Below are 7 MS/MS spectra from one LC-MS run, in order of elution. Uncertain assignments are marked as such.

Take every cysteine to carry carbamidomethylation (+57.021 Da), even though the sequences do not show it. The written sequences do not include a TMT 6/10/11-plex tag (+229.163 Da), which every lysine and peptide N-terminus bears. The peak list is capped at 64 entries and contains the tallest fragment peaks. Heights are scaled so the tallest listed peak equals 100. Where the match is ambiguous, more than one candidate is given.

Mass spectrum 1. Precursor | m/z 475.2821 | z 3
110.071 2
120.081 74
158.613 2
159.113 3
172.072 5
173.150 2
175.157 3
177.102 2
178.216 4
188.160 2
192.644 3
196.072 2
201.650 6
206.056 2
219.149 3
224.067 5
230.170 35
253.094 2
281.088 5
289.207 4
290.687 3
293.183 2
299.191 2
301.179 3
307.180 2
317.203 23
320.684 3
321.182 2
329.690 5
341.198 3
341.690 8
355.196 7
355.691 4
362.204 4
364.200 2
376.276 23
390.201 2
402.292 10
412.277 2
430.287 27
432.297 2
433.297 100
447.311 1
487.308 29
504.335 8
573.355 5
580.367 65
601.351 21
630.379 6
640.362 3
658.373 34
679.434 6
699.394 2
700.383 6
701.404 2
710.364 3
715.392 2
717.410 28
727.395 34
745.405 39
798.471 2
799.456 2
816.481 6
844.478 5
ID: SIGNGSVFGK
Match probability: 0.99
Elemental formula: C58[13C]8H108N14[15N]2O18; Calculated mass: 1422.8237 Da; Share of listed intensity explained: 82%; Residues the ladder does not order: none
Matched peaks: 433.297 -> y(2), 120.081 -> immonium F, 580.367 -> y(3), 745.405 -> b(6), 230.170 -> whole tag, 658.373 -> b(5), 727.395 -> b(6)-H2O, 487.308 -> b(3), 717.410 -> a(6), 430.287 -> b(2), 376.276 -> y(1), 317.203 -> b(1), 601.351 -> b(4), 402.292 -> a(2), 816.481 -> a(7), 630.379 -> a(5), 679.434 -> y(4), 573.355 -> a(4), 844.478 -> b(7), 172.072 -> int GN, 289.207 -> a(1), 640.362 -> b(5)-H2O, 290.687 -> y(3)++, 412.277 -> b(2)-H2O

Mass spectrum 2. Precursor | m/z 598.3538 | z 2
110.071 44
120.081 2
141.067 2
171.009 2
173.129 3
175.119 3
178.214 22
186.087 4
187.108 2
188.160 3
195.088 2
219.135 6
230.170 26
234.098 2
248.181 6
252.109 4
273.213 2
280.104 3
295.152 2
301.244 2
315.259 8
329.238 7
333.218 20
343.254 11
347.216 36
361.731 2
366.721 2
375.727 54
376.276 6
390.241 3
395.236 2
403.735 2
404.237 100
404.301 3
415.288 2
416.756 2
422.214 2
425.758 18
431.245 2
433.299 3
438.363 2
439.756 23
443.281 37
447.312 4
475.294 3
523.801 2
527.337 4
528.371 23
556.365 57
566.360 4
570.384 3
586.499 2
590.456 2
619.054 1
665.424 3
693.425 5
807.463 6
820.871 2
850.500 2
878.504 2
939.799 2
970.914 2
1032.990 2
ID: VNIHGGAVSL
Match probability: 0.99
Elemental formula: C50[13C]4H91N14[15N]O15; Calculated mass: 1194.6924 Da; Share of listed intensity explained: 67%; Residues the ladder does not order: S9-L10
Matched peaks: 404.237 -> b(6)++, 556.365 -> b(3), 375.727 -> b(5)++, 110.071 -> immonium H, 443.281 -> b(2), 230.170 -> whole tag, 528.371 -> a(3), 439.756 -> b(7)++, 329.238 -> b(1), 219.135 -> y(2), 807.463 -> b(6), 693.425 -> b(4), 252.109 -> int HGG, 186.087 -> int GGA, 523.801 -> b(9)-H2O++, 415.288 -> a(2), 195.088 -> int HG, 395.236 -> b(6)-H2O++, 431.245 -> b(7)-NH3++, 878.504 -> b(7), 187.108 -> int VS, 301.244 -> a(1), 366.721 -> b(5)-H2O++, 422.214 -> int NIHG

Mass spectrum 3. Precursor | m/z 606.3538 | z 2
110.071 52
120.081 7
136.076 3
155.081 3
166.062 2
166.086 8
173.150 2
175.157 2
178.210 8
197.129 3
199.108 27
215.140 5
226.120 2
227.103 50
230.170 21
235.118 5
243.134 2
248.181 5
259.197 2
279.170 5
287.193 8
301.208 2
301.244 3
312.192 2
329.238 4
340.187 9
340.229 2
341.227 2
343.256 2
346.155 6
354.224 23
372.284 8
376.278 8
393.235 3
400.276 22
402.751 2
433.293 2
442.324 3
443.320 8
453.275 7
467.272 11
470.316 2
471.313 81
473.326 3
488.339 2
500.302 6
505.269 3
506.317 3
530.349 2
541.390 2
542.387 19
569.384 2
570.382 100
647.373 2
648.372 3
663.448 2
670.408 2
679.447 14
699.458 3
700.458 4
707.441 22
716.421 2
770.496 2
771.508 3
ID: GIAVHPELF
Match probability: 0.99
Elemental formula: C55[13C]4H91N12[15N]O14; Calculated mass: 1210.6913 Da; Share of listed intensity explained: 81%; Residues the ladder does not order: none
Matched peaks: 570.382 -> b(4), 471.313 -> b(3), 110.071 -> immonium H, 227.103 -> int PE, 199.108 -> int PE-CO, 354.224 -> b(5)++, 400.276 -> b(2), 707.441 -> b(5), 230.170 -> whole tag, 542.387 -> a(4), 679.447 -> a(5), 467.272 -> b(7)++, 340.187 -> int PEL, 443.320 -> a(3), 287.193 -> b(1), 372.284 -> a(2), 166.086 -> y(1), 120.081 -> immonium F, 235.118 -> int HP, 215.140 -> int EL-CO, 279.170 -> y(2), 505.269 -> y(4), 402.751 -> b(6)++, 243.134 -> int EL, 259.197 -> a(1)

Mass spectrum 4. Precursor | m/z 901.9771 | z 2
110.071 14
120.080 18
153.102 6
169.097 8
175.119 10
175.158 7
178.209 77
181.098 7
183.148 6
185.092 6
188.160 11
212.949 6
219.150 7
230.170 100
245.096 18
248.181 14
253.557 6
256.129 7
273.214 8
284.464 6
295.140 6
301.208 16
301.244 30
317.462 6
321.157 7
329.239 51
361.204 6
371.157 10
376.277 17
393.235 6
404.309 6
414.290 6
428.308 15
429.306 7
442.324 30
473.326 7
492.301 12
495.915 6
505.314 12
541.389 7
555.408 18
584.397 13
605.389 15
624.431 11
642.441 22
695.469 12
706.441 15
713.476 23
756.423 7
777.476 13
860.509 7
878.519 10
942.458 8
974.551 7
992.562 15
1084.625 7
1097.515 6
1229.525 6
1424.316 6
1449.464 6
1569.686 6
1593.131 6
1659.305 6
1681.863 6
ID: YVITATNPAGSFVAY
Match probability: 0.75
Matched peaks: 230.170 -> whole tag, 120.080 -> immonium F, 605.389 -> b(3), 706.441 -> b(4), 992.562 -> b(7), 777.476 -> b(5), 492.301 -> b(2), 878.519 -> b(6), 974.551 -> b(7)-H2O, 860.509 -> b(6)-H2O, 393.235 -> b(1), 1097.515 -> y(11)

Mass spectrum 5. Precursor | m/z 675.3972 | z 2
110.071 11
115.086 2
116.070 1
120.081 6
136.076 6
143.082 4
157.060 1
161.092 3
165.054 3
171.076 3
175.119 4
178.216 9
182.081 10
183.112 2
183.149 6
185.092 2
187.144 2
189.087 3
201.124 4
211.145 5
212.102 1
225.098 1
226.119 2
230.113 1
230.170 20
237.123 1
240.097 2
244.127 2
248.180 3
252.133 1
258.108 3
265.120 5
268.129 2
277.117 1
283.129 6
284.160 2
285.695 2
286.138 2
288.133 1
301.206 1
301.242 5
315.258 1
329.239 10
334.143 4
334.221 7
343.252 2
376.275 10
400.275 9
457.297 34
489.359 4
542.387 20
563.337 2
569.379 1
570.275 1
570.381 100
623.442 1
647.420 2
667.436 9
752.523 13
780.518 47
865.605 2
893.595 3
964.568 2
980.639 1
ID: VAGLPLISSTY
Match probability: 0.99
Elemental formula: C60[13C]4H105N12[15N]O18; Calculated mass: 1348.7805 Da; Share of listed intensity explained: 75%; Residues the ladder does not order: none
Matched peaks: 570.381 -> b(4), 780.518 -> b(6), 457.297 -> b(3), 230.170 -> whole tag, 542.387 -> a(4), 752.523 -> a(6), 329.239 -> b(1), 182.081 -> y(1), 667.436 -> b(5), 400.275 -> b(2), 283.129 -> y(2), 136.076 -> immonium Y, 183.149 -> int LP-CO, 211.145 -> int LP, 301.242 -> a(1), 265.120 -> y(2)-H2O, 201.124 -> int IS, 189.087 -> int ST, 893.595 -> b(7), 171.076 -> int ST-H2O, 161.092 -> int ST-CO, 183.112 -> int IS-H2O, 865.605 -> a(7), 570.275 -> y(5), 980.639 -> b(8)

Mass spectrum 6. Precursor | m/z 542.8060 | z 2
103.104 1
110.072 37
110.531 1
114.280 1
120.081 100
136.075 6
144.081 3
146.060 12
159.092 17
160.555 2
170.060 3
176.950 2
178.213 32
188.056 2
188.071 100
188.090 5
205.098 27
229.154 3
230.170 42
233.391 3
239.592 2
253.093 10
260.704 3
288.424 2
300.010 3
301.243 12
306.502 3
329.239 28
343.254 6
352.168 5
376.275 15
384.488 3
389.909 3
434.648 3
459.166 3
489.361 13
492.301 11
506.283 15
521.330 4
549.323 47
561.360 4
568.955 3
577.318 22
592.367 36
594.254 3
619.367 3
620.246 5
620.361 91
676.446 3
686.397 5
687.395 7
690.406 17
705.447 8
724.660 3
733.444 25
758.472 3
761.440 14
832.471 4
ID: VYGALFW
Match probability: 0.98
Elemental formula: C53[13C]4H78N9[15N]O11; Calculated mass: 1083.5956 Da; Share of listed intensity explained: 54%; Residues the ladder does not order: none
Matched peaks: 120.081 -> immonium F, 620.361 -> b(4), 549.323 -> b(3), 230.170 -> whole tag, 592.367 -> a(4), 329.239 -> b(1), 205.098 -> y(1), 733.444 -> b(5), 159.092 -> immonium W, 301.243 -> a(1), 492.301 -> b(2), 705.447 -> a(5), 136.075 -> immonium Y, 352.168 -> y(2), 521.330 -> a(3)

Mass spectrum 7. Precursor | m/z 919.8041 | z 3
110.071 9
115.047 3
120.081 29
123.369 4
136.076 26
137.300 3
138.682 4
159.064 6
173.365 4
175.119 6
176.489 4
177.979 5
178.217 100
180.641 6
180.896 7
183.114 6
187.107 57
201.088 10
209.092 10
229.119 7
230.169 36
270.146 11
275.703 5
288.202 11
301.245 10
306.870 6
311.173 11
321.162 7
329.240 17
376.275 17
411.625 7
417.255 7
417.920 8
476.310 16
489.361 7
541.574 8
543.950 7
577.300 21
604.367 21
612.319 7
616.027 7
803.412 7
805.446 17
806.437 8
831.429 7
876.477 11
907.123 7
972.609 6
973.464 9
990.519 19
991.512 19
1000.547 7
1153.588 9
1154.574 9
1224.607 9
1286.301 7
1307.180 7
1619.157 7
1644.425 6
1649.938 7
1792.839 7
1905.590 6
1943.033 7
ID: VFQSNANYAENFIQSIVSTVEPA
Match probability: 0.90
Elemental formula: C121[13C]4H190N29[15N]O40; Calculated mass: 2756.3860 Da; Share of listed intensity explained: 37%; Residues the ladder does not order: S4-N5, E10-E21, P22-A23
Matched peaks: 187.107 -> y(2), 230.169 -> whole tag, 120.081 -> immonium F, 136.076 -> immonium Y, 604.367 -> b(3), 990.519 -> b(7), 329.240 -> b(1), 805.446 -> b(5), 476.310 -> b(2), 876.477 -> b(6), 301.245 -> a(1), 1153.588 -> b(8), 1224.607 -> b(9)

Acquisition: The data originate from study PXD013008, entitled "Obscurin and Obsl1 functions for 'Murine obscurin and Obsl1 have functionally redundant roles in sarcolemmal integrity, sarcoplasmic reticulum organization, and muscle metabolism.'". Source species: Mus musculus. Recorded for this sample: run type: fraction series; material: soleus muscle. Enzyme: trypsin. Acquisition details: instrument LTQ Orbitrap Elite, fragmentation HCD.